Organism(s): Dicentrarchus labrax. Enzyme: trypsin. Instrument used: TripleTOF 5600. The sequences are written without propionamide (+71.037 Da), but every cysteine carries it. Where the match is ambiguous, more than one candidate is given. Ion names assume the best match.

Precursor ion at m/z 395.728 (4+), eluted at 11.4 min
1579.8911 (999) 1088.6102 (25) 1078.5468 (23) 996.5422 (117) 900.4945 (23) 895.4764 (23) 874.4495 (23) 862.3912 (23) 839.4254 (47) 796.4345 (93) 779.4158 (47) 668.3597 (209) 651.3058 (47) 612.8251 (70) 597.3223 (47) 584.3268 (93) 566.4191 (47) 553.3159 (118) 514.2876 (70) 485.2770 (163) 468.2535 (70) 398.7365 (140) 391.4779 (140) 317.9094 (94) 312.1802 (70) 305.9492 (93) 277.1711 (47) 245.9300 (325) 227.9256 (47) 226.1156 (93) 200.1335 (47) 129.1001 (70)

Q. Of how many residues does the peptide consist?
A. 13 residues in total.

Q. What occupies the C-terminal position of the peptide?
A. Arginine, symbol R.

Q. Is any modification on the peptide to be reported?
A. No reportable modification.

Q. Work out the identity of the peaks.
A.
226.12 b2-NH3
312.18 y2
391.48 parent-NH3++++
468.25 b4-NH3
485.28 b4
514.29 b9++
553.32 y4
584.33 b5
612.83 y10++
651.31 y5-NH3
668.36 y5
779.42 y6-NH3
796.43 y6
996.54 y8

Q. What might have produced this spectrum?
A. KNLEVTVKDLQHR
Estimated confidence: 99%

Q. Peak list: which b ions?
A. b4, b5 and b9.